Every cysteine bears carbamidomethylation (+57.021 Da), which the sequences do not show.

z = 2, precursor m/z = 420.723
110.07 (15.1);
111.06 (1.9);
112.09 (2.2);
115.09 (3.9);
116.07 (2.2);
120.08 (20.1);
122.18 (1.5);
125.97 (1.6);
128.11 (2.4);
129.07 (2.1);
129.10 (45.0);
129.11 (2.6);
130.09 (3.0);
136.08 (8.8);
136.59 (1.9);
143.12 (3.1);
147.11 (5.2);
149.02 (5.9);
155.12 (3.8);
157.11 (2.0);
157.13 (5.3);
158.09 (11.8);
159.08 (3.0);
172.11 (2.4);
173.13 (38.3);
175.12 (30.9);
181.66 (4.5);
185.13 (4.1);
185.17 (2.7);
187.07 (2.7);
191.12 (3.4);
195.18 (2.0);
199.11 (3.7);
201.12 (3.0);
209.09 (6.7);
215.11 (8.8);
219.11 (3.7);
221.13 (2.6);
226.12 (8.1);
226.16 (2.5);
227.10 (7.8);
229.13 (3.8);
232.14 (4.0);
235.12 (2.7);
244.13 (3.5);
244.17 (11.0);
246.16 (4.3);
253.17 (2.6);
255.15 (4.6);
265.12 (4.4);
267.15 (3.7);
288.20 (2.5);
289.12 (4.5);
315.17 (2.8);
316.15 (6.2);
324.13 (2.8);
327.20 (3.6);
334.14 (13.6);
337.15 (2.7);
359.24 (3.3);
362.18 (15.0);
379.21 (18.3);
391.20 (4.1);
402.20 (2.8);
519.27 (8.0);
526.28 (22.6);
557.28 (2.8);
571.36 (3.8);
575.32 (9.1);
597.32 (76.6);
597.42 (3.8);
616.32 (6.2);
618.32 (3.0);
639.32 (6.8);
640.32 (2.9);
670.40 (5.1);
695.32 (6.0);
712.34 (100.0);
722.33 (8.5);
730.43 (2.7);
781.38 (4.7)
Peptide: KDAFFGR
Conf.: high
Also possible: none
Mods: none
Calculated monoisotopic mass: 839.4290 Da
Bonds covered: 6 of 6
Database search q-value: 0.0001
Measured neutral mass: 839.431 Da
Stretches of unproven order: none
Explained peaks: y_1 (175.12); y_2 (232.14); y_3 (379.21); y_4 (526.28); y_5 (597.32); y_6 (712.34); b_2 (244.13); b_3 (315.17); y_1-H2O (157.11); y_1-NH3 (158.09); y_2-NH3 (215.11); y_3-NH3 (362.18); y_6-NH3 (695.32); b_2-H2O (226.12); b_2-NH3 (227.10); internal DA-CO (159.08); internal DA (187.07); internal AF-CO (191.12); internal AF (219.11); internal DAF (334.14); imm(R-NH3) (112.09); imm(F) (120.08); imm(R) (129.11)

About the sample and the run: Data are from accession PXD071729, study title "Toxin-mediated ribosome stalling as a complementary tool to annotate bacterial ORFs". Source organism: Mycobacterium tuberculosis H37Rv. Digested with trypsin. The spectra were recorded on Orbitrap Eclipse.